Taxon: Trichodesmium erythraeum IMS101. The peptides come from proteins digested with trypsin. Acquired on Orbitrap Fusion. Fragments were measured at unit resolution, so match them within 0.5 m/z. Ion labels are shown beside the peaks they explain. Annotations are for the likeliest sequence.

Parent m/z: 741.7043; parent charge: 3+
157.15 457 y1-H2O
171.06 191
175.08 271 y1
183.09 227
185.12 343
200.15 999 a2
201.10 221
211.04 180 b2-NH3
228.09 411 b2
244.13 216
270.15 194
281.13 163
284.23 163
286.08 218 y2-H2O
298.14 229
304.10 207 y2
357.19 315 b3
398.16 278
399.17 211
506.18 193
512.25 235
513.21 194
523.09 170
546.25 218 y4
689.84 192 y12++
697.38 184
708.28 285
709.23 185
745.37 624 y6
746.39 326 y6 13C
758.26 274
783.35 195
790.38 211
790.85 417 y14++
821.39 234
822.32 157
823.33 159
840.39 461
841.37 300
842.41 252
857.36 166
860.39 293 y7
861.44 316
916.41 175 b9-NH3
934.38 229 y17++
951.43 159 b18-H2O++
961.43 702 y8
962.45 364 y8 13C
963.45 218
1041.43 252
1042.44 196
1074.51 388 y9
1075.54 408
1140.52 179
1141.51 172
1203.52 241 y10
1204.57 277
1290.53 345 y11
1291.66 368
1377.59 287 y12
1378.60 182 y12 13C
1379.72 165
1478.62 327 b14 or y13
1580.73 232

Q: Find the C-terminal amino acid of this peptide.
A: Arginine, R.

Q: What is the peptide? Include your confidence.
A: NLESSLTTSSEITDAKEIER
Probability: 0.99

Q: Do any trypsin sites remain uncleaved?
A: 1 left uncut: after K16.